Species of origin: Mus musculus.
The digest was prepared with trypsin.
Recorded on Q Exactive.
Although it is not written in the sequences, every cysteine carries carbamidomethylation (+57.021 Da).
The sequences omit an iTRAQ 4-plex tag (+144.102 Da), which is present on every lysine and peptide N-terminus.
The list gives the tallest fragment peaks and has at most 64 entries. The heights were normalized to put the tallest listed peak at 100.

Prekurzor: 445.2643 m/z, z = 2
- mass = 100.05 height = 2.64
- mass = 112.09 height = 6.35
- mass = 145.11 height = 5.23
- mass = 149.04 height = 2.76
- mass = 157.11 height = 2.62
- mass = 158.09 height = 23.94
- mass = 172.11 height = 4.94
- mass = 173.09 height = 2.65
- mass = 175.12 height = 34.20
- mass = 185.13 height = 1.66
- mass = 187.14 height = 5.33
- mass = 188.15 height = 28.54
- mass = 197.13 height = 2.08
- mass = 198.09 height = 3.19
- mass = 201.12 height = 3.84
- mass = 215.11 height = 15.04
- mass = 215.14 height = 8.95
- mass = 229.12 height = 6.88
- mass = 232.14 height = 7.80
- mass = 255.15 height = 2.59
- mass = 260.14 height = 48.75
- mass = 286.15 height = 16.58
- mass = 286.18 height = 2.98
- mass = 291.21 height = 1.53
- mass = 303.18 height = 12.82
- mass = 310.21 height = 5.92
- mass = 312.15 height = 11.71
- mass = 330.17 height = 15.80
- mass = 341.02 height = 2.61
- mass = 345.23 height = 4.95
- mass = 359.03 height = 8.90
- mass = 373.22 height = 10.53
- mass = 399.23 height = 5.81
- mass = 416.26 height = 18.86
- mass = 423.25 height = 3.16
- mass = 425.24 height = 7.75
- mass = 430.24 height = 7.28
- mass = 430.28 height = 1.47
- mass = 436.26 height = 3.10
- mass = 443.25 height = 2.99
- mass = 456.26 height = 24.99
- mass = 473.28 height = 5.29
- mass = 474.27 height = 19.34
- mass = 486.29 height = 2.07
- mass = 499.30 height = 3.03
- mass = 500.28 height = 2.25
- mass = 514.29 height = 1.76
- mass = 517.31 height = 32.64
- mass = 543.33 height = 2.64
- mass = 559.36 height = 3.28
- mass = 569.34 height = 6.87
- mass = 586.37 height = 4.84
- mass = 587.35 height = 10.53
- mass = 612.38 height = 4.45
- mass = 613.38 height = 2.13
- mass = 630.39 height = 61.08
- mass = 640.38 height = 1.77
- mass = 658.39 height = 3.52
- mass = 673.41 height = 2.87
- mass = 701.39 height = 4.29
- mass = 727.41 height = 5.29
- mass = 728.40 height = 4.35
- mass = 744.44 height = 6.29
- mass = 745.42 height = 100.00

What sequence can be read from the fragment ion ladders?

The neutral mass of the precursor (m/z 445.2643, 2+) is 888.514 Da.

Beginning at water plus a proton (19.018), read the y ions from the C-terminus:
y1 175.12: +156.10 = R
y2 232.14: +57.02 = G
y3 303.18: +71.04 = A
y4 416.26: +113.08 = L/I
y5 517.31: +101.05 = T
y6 630.39: +113.08 = L/I
What is left from the last y ion to MH+: 259.13 = D with the terminal +144.10

With a proton (1.007) as the starting point, the b ladder from the N-terminus reads:
b1 260.14: +259.13 = D with the terminal +144.10
b2 373.22: +113.08 = L/I
b3 474.27: +101.05 = T
b4 587.35: +113.08 = L/I
b5 658.39: +71.04 = A
Last b ion to MH+ minus water: 213.12 = maybe G + R, or N + V; order not shown

The spectrum matches DLTLAGR, whose calculated mass is 888.515 Da. Telling L from I takes more than these masses.

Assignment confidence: very high
Ion assignments:
| m/z | ion |
|---|---|
| 175.12 | y1 |
| 232.14 | y2 |
| 303.18 | y3 |
| 416.26 | y4 |
| 517.31 | y5 |
| 630.39 | y6 |
| 260.14 | b1 |
| 373.22 | b2 |
| 474.27 | b3 |
| 587.35 | b4 |
| 658.39 | b5 |
| 157.11 | y1-H2O |
| 158.09 | y1-NH3 |
| 215.11 | y2-NH3 |
| 286.15 | y3-NH3 |
| 399.23 | y4-NH3 |
| 499.30 | y5-H2O |
| 500.28 | y5-NH3 |
| 612.38 | y6-H2O |
| 456.26 | b3-H2O |
| 569.34 | b4-H2O |
| 640.38 | b5-H2O |
| 345.23 | a2 |
| 559.36 | a4 |
| 436.26 | precursor-H2O^2 |
| 185.13 | int LA |
| 187.14 | int LT-CO |
| 197.13 | int LT-H2O |
| 215.14 | int LT |
| 286.18 | int TLA |
| 112.09 | imm R-NH3 |
| 145.11 | cleaved tag |